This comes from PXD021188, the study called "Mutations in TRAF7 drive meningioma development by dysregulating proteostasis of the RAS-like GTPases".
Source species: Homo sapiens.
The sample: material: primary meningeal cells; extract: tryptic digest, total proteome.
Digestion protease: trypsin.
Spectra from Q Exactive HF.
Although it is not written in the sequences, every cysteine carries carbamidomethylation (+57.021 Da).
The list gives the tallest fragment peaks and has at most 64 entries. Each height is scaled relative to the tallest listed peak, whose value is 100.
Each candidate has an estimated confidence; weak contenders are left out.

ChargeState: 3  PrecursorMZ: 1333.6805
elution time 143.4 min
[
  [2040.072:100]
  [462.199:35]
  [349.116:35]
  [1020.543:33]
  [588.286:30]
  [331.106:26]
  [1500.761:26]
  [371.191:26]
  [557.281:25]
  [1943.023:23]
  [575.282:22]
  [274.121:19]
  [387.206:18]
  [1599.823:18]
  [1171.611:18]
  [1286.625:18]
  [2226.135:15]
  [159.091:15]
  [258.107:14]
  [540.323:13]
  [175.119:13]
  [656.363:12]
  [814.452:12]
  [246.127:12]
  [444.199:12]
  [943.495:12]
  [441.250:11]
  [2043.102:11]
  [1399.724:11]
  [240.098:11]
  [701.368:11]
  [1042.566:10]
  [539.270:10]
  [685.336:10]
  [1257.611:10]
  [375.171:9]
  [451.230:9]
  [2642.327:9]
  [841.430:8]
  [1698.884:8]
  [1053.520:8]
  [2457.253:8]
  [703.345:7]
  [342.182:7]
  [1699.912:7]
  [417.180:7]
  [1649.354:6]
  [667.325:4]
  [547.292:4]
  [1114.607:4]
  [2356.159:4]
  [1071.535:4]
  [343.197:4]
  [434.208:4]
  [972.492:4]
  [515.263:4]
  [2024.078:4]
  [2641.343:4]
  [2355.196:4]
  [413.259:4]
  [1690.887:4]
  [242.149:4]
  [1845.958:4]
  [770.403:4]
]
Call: STCLLQPTSSALVNATEWPPFVVTLDEVELIHFER (confident, 99%)
Formula: C181H280N44O56S
Theoretical neutral mass: 3998.0136 Da
Precursor error: +1.5 ppm
Matched intensity: 77%
Protein's organism: Homo sapiens
Residues the ladder does not order: S1-C3, P7-V13, N14-T16, F33-E34
Explained peaks: {"y1": 175.12, "y3": 451.23, "y4": 588.29, "y5": 701.37, "y6": 814.45, "y7": 943.50, "y8": 1042.57, "y9": 1171.61, "y10": 1286.63, "y11": 1399.72, "y12": 1500.76, "y13": 1599.82, "y14": 1698.88, "y15": 1845.96, "y16": 1943.02, "y17": 2040.07, "y17^2": 1020.54, "y18": 2226.14, "y19": 2355.20, "y22": 2641.34, "b3": 349.12, "b4": 462.20, "b5": 575.28, "b6": 703.35, "y3-NH3": 434.21, "y5-H2O^2": 342.18, "y14-NH3^2": 841.43, "b3-H2O": 331.11, "b5-H2O": 557.28, "b6-H2O": 685.34, "a5": 547.29, "internal-LQ": 242.15, "internal-CL-CO": 246.13, "internal-CL": 274.12, "internal-TCL": 375.17, "internal-CLL": 387.21, "internal-PPFV": 441.25, "internal-CLLQ": 515.26, "imm. W": 159.09, "y22 M+1": 2642.33}